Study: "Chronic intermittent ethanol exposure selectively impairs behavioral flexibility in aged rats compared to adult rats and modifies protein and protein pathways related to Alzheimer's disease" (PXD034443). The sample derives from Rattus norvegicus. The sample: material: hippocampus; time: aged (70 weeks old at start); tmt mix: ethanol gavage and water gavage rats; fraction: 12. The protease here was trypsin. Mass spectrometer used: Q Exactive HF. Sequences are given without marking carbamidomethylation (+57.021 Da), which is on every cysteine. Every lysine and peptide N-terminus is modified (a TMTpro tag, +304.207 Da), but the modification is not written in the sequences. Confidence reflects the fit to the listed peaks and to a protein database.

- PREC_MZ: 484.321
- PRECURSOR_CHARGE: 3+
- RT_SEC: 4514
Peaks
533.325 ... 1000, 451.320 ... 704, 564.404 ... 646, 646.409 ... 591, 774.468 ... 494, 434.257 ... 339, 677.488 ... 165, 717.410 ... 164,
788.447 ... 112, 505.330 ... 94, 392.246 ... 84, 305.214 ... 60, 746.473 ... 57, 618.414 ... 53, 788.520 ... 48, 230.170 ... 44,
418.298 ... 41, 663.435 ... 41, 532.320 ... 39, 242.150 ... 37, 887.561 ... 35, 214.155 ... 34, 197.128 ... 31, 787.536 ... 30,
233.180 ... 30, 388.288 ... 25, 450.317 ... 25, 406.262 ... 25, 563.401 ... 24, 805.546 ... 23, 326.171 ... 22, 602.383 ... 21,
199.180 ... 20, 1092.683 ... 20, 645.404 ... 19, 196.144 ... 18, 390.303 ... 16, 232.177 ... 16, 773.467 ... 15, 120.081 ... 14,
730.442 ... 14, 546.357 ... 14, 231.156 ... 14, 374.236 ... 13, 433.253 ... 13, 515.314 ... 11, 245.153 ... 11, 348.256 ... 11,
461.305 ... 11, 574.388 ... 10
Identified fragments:
y1: 451.320
y2: 564.404
y3: 677.488
y4: 805.546
b1: 434.257
b2: 533.325
b3: 646.409
b4: 774.468
y4-18: 787.536
y4-17: 788.520
b2-18: 515.314
a1: 406.262
a2: 505.330
a3: 618.414
a4: 746.473
int. IQ-28: 214.155
int. IQ: 242.150
intact tag: 305.214
Best hit: EVIQILK (fair, 80%) / EVLQLLK (speculative, 5%) / EVIQLIK (speculative, 5%) / EVLQILK (speculative, 5%)
The I/L forms fit the peaks equally well.